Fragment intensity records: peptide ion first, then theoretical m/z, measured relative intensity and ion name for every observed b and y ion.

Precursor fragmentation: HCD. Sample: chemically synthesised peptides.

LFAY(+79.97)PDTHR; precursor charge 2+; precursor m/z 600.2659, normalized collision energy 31
625.305 <100>(y5) 939.372 <69>(y7) 261.160 <34>(b2) 543.724 <31>(y8++) 413.226 <25>(y3)
470.190 <22>(y7++) 868.335 <20>(y6) 332.197 <17>(b3) 175.119 <13>(y1) 434.671 <10>(y6++)
575.227 <8>(b4) 1086.440 <8>(y8) 313.156 <7>(y5++) 528.253 <4>(y4) 312.178 <3>(y2)

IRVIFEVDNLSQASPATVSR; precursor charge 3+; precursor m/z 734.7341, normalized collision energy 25
717.389 <100>(y7) 630.357 <98>(y6) 788.426 <76>(y8) 1003.517 <49>(y10) 1086.594 <44>(b9)
916.485 <42>(y9) 600.343 <33>(b10++) 543.801 <31>(b9++) 743.407 <29>(b13++) 1199.678 <24>(b10)
315.682 <22>(y6++) 758.456 <13>(b6) 857.524 <13>(b7) 972.551 <13>(b8) 262.151 <11>(y2)
482.345 <11>(b4) 643.859 <11>(b11++) 1286.710 <11>(b11) 707.888 <9>(b12++) 786.923 <9>(b14++)
175.119 <7>(y1) 359.198 <7>(y7++) 462.267 <7>(y4) 502.262 <7>(y10++) 629.413 <7>(b5)
1485.806 <7>(b13) 361.219 <4>(y3) 458.746 <4>(y9++) 533.304 <4>(y5) 971.026 <4>(b18++)
1414.769 <4>(b12) 369.261 <2>(b3)

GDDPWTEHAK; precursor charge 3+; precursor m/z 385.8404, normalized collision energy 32
585.299 <100>(y5) 771.378 <91>(y6) 173.056 <79>(b2) 434.719 <70>(y7++) 355.209 <43>(y3)
218.150 <27>(y2) 484.251 <22>(y4) 147.113 <17>(y1) 288.083 <13>(b3) 386.193 <12>(y6++)
293.153 <8>(y5++) 868.431 <5>(y7) 492.233 <2>(y8++)

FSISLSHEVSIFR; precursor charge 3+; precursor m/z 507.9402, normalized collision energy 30
587.814 <100>(y10++) 687.872 <67>(y12++) 644.356 <64>(y11++) 487.756 <40>(y8++) 750.414 <38>(y6)
444.240 <34>(y7++) 974.505 <31>(y8) 235.108 <28>(b2) 621.372 <28>(y5) 544.298 <23>(y9++)
887.473 <21>(y7) 522.303 <20>(y4) 175.119 <11>(y1) 635.340 <11>(b6) 1174.621 <8>(y10)
322.187 <7>(y2) 1087.589 <5>(y9) 435.271 <4>(y3)

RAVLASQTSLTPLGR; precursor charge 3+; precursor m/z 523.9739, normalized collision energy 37
442.277 <100>(y4) 511.335 <68>(b5) 543.325 <61>(y5) 743.441 <42>(y7) 440.298 <39>(b4)
726.426 <38>(b7) 598.367 <36>(b6) 656.409 <36>(y6) 844.489 <33>(y8) 175.119 <20>(y1)
221.642 <17>(y4++) 327.214 <12>(b3) 914.505 <12>(b9) 345.224 <11>(y3) 232.140 <9>(y2)
827.473 <9>(b8) 256.171 <3>(b5++) 272.166 <3>(y5++) 299.687 <3>(b6++)

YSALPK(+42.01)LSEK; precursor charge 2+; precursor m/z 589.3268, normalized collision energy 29
743.430 <100>(y6) 322.140 <24>(b3) 927.551 <21>(y8) 372.219 <13>(y6++) 856.514 <13>(y7)
251.103 <12>(b2) 1014.583 <12>(y9) 428.761 <4>(y7++) 435.224 <4>(b4) 476.271 <4>(y4)
363.187 <3>(y3) 646.377 <3>(y5) 147.113 <1>(y1)

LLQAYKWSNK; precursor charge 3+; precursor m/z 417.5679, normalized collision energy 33
534.267 <100>(y4) 147.113 <78>(y1) 348.188 <56>(y3) 896.462 <53>(y7) 662.362 <42>(y5)
261.156 <33>(y2) 825.425 <33>(y6) 569.306 <20>(y9++) 227.175 <19>(b2) 448.735 <16>(y7++)
512.764 <12>(y8++) 413.216 <11>(y6++) 331.685 <9>(y5++) 355.234 <6>(b3) 131.081 <3>(y2++)
1024.521 <2>(y8)

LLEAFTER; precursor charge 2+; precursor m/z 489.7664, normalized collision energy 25
752.357 <100>(y6) 227.175 <37>(b2) 623.315 <30>(y5) 552.278 <15>(y4) 865.441 <12>(y7)
356.218 <7>(b3) 405.209 <7>(y3) 433.224 <4>(y7++) 175.119 <2>(y1) 276.642 <2>(y4++)
304.162 <2>(y2) 427.255 <2>(b4)

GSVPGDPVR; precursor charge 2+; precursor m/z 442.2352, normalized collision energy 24
320.674 <100>(y6++) 640.341 <75>(y6) 371.240 <10>(y3) 543.289 <7>(y5) 370.208 <6>(y7++)
244.129 <2>(b3) 486.267 <2>(y4)

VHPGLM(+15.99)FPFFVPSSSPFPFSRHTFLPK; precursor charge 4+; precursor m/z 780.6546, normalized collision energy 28
916.478 <100>(y16++) 780.920 <72>(y13++) 611.321 <30>(y16+++) 244.166 <21>(y2) 1042.518 <14>(b9)
1189.586 <14>(b10) 595.297 <12>(b10++) 798.397 <12>(b7) 521.763 <9>(b9++) 737.404 <9>(y12++)
867.952 <9>(y15++) 1288.655 <9>(b11) 147.113 <7>(y1) 448.228 <7>(b8++) 780.389 <7>(b14++)
824.436 <7>(y14++) 644.344 <5>(y17+++) 644.831 <5>(b11++) 651.328 <5>(b6) 774.741 <5>(y20+++)
966.012 <5>(y17++) 1039.547 <5>(y18++) 237.135 <2>(b2) 1068.027 <2>(b19++)